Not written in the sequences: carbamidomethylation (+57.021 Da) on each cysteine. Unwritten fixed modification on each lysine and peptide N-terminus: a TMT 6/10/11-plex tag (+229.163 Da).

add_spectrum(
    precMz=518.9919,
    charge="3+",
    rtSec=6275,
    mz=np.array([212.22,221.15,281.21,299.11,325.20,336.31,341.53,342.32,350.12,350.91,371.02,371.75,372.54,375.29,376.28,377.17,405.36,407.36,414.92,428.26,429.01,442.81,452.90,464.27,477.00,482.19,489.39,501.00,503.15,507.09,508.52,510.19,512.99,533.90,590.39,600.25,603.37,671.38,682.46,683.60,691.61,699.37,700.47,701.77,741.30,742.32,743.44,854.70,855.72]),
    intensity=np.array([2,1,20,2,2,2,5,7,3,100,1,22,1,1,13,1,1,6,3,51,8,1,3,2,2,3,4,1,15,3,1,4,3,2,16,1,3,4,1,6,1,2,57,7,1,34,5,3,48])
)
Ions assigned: y1 +K at 376.28; y2 +L at 489.39; y3 +N at 603.37; y4 +P at 700.47; y4++ at 350.91; y5++ +L at 407.36; b5 at 671.38; b5++ at 336.31; b6 +A at 742.32; b6++ at 371.75; b7++ +L at 428.26; b8++ +P at 477.00; b10++ +NL at 590.39; y1 13C at 377.17; b6 13C at 743.44
Putative peptide: VEAAAALPNLK - almost certain, 99%
Modifications: only the fixed ones; Elemental formula: C65[13C]8H125N15[15N]2O19; Backbone bonds with an ion: 6 of 10; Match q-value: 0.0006; Observed mass: 1553.954 Da; Specificity: one end was not made by the enzyme; Order taken from the database: V1-A5

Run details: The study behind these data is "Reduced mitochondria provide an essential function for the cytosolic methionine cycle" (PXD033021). The biological source of the sample is Paratrimastix pyriformis. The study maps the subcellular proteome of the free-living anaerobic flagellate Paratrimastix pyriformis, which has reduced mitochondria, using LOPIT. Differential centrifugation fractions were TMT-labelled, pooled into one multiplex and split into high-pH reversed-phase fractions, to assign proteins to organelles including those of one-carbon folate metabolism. Experimental condition: material: cells; tmt channels: differential centrifugation subcellular fractions (LOPIT). The peptides come from proteins digested with trypsin. Spectra were acquired by CID fragmentation; the instrument was Orbitrap Fusion. Fragments were measured at unit resolution, so match them within 0.5 m/z.